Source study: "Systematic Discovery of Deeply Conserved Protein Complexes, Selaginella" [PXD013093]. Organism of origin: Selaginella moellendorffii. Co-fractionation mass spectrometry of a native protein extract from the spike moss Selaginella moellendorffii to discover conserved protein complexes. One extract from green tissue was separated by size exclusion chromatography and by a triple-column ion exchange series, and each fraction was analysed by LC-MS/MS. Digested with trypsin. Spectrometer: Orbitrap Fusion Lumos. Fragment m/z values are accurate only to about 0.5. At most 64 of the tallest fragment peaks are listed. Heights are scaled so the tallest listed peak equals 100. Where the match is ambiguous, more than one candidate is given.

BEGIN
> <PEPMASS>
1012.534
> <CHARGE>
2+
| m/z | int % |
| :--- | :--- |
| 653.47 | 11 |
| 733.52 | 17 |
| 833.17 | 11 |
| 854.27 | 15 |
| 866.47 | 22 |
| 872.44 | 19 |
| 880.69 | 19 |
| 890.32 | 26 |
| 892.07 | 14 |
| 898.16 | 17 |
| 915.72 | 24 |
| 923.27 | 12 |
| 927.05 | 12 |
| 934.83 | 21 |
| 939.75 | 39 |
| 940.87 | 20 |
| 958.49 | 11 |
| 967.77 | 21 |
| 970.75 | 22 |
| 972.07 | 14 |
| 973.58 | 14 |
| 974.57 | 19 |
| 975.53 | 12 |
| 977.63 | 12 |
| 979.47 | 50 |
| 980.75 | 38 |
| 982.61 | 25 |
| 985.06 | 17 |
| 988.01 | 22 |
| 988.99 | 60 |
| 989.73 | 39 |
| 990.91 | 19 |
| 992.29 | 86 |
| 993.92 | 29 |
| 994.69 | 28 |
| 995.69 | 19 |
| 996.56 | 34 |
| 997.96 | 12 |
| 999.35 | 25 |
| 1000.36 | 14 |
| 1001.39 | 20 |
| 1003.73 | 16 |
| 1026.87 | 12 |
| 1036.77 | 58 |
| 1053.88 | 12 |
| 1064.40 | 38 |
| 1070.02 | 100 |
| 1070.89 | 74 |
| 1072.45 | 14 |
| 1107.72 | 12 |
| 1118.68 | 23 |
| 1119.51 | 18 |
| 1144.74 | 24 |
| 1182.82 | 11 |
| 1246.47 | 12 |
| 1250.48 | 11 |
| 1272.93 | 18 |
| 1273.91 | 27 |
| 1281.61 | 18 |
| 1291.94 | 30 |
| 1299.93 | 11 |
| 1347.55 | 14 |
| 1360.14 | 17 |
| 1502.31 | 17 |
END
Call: GHVTEEVQRPGTPLYNVK (secure, 99%)
PTMs: none; Molecular formula: C89H142N26O28; Bond coverage: 7 of 17; Stretches of unproven order: G1-H2, V3-E6, P10-T12, P13-V17
What each peak is:
* 653.47 = b6
* 733.52 = y6
* 880.69 = b8
* 915.72 = y16++
* 939.75 = b17++
* 970.75 = y9-H2O
* 988.99 = y9
* 1003.73 = precursor-H2O++
* 1036.77 = b9
* 1144.74 = y10
* 1272.93 = y11
* 1273.91 = b12-H2O
* 1291.94 = b12